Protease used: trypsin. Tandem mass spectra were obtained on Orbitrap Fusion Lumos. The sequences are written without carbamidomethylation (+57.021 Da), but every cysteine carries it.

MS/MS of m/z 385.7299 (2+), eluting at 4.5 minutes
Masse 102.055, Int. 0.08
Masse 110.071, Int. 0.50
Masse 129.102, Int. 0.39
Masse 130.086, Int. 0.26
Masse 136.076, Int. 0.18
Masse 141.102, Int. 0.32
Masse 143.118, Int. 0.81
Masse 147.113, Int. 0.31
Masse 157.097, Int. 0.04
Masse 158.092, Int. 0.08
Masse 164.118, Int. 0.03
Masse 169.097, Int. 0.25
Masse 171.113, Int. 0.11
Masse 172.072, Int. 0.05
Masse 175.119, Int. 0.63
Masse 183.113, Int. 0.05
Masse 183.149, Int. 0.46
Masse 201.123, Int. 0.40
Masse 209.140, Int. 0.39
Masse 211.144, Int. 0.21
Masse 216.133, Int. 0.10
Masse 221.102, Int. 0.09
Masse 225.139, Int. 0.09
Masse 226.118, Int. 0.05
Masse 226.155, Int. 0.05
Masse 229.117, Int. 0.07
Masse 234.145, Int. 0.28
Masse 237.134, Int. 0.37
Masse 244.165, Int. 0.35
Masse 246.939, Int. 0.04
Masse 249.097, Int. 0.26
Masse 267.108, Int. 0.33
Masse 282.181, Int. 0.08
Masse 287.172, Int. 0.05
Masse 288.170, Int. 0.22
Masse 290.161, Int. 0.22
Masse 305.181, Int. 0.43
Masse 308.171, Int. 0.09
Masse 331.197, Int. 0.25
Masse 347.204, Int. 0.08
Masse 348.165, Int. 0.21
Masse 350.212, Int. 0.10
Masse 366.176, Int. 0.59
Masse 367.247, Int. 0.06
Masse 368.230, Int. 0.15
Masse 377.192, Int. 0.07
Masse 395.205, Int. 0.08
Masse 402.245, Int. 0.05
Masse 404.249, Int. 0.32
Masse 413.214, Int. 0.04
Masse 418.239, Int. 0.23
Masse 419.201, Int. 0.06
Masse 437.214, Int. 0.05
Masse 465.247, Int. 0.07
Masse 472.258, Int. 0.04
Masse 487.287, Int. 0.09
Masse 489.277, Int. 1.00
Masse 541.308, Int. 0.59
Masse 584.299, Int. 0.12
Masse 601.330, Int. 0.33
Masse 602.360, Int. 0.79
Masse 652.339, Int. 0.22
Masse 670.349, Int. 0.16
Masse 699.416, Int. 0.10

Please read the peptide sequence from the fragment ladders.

The neutral mass calculated from the precursor m/z 385.7299 and charge 2+ is 769.445 Da.

y fragments, read from the C-terminus, starting with one water and one proton (19.018):
y1 175.119: +156.101 = R
y3 347.204: +172.085 = tentatively A + T, order unknown
y4 418.239: +71.035 = A
y5 489.277: +71.038 = A
y6 602.360: +113.083 = L/I
y7 699.416: +97.056 = P
From the last y ion to the whole peptide (MH+): 71.04 = A

b ions: N-terminus first, starting mass one proton (1.007):
b2 169.097: +168.090 = tentatively A + P, order unknown
b3 282.181: +113.084 = L/I

What the steps support is APLAA[172.085]R; they leave the rest open. Mass does not tell L from I, so L stands for either.

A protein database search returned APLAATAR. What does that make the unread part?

- TA: calculated 172.085, observed 172.085
Peptide mass: 769.445 Da (calculated).

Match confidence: 99%
Matched peaks: 175.12 -> y1, 347.20 -> y3, 418.24 -> y4, 489.28 -> y5, 602.36 -> y6, 699.42 -> y7, 350.21 -> y7++, 169.10 -> b2, 282.18 -> b3, 158.09 -> y1-NH3, 141.10 -> a2